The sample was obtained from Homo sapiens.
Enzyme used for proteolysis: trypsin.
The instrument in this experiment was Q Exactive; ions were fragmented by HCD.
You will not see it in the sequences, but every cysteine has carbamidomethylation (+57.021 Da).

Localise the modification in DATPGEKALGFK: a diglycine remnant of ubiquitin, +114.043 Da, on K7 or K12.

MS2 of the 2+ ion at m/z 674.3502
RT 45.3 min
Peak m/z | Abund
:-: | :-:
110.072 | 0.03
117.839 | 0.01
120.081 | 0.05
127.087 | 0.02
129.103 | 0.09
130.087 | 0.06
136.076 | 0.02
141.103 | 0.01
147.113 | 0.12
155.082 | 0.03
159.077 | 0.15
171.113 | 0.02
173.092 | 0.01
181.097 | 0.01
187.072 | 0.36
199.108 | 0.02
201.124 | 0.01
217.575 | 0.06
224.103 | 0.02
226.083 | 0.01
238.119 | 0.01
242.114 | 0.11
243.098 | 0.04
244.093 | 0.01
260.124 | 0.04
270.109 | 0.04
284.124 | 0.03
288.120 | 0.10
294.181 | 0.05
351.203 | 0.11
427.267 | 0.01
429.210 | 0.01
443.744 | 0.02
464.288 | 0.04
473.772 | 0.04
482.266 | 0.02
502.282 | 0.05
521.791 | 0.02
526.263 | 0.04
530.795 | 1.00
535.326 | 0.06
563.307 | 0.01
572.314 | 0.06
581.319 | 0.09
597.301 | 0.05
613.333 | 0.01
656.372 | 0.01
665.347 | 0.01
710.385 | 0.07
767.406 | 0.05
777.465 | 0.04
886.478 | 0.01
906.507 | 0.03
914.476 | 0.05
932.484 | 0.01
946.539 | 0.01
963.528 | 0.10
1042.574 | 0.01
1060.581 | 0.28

Fits K7, not K12: y1 at 147.113, y3 at 351.203 and y5 at 535.326. With the modification at K7, the peptide reads DATPGEK(gg)ALGFK.

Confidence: 0.99
Peak labels: Imm-F (120.081); int PG-CO (127.087); y1-H2O (129.103); y1-NH3 (130.087); y1 (147.113); int PG (155.082); a2 (159.077); int LG (171.113); int AT (173.092); int TP-H2O (181.097); b2 (187.072); int TP (199.108); a3 (260.124); b3-H2O (270.109); int PGE (284.124); b3 (288.120); y2 (294.181); y3 (351.203); int K(gg)AL (427.267); int GEK(gg) (429.210); y4 (464.288); y8^2 (482.266); y9-H2O^2 (521.791); int PGEK(gg) (526.263); y9^2 (530.795); y5 (535.326); y10-H2O^2 (572.314); y10^2 (581.319); int PGEK(gg)A (597.301); p-H2O^2 (665.347); int PGEK(gg)AL (710.385); y6 (777.465); y7 (906.507); y8 (963.528); y9-H2O (1042.574); y9 (1060.581)